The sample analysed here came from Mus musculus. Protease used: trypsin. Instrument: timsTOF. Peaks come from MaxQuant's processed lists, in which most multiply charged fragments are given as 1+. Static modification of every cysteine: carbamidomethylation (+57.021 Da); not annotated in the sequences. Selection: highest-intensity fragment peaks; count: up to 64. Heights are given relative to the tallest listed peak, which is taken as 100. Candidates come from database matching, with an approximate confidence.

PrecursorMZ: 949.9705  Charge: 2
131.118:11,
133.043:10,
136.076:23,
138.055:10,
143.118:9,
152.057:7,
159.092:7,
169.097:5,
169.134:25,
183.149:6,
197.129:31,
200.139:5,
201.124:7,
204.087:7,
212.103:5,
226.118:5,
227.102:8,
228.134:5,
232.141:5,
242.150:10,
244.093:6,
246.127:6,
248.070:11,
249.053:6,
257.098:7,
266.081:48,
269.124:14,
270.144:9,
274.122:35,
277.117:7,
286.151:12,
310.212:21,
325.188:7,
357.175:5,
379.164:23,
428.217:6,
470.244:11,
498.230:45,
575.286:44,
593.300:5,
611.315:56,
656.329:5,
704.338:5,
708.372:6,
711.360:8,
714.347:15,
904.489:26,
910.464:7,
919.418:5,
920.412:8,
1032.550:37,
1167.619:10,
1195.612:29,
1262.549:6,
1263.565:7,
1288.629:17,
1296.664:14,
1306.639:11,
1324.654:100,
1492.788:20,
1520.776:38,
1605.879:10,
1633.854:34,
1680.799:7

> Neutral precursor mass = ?
A neutral mass of 1897.926 Da follows from (m/z − 1.00728) × 2.

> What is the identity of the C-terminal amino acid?
Serine, S.

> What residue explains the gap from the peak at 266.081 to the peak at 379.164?
Observed difference: 113.083. Matching residue: leucine or isoleucine (L/I). Residue mass: 113.084.

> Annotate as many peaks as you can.
266.081 is y2, 379.164 is y3, 575.286 is y5, 1288.629 is y11, 286.151 is b2, 498.230 is b4, 611.315 is b5, 708.372 is b6, 904.489 is b8, 1032.550 is b9, 1195.612 is b10, 1324.654 is b11, 711.360 is b12²⁺, 1520.776 is b13, 1633.854 is b14, 248.070 is y2-H2O, 269.124 is b2-NH3, 593.300 is b5-H2O, 1306.639 is b11-H2O, 1167.619 is a10, 1296.664 is a11, 1492.788 is a13, 169.134 is internal PV-CO, 197.129 is internal PV, 200.139 is internal VQ-CO, 227.102 is internal EP, 228.134 is internal VQ, 246.127 is internal LC-CO, 274.122 is internal LC, 310.212 is internal PVL, 325.188 is internal PVQ, 470.244 is internal PVLC, 714.347 is internal PPVQYE, 133.043 is imm. C(cam), 136.076 is imm. Y

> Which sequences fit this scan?
ERPDLPPVQYEPVLCS - 0.99

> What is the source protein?
Protein transport protein Sec23B (Sec23b, Q9D662), residues 47 to 62.

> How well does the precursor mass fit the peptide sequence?
That is an error of +1.1 ppm, since the calculated m/z is 949.9695.